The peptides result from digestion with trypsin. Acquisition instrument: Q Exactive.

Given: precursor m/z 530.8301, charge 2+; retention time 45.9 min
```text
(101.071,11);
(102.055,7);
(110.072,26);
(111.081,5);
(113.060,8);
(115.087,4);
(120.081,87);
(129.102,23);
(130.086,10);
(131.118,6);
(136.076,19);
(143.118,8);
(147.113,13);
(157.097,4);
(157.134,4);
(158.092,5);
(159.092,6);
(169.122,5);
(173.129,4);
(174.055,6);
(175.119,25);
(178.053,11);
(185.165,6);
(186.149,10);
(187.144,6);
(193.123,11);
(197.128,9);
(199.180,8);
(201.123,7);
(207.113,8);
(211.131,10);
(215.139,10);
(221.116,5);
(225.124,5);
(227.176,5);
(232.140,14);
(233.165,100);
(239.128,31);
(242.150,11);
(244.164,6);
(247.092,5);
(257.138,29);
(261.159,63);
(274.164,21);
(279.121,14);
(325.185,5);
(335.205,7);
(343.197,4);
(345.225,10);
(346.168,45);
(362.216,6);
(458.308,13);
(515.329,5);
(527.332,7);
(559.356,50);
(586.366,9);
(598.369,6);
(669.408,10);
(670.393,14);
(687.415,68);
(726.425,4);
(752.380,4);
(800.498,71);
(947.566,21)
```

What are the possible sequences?
IFIQTLIGR
Estimated probability: 0.99

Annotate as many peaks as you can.
233.165 a2, 120.081 immonium F, 800.498 y7, 687.415 y6, 261.159 b2, 559.356 y5, 175.119 y1, 947.566 y8, 232.140 y2, 670.393 y6-NH3, 458.308 y4, 101.071 immonium Q, 242.150 internal-IQ, 215.139 internal-TL, 345.225 y3, 669.408 y6-H2O, 197.128 internal-TL-H2O, 199.180 internal-LI-CO, 335.205 y6-H2O^2+, 187.144 internal-TL-CO, 325.185 internal-IQT-H2O, 158.092 y1-NH3, 227.176 internal-LI, 343.197 internal-IQT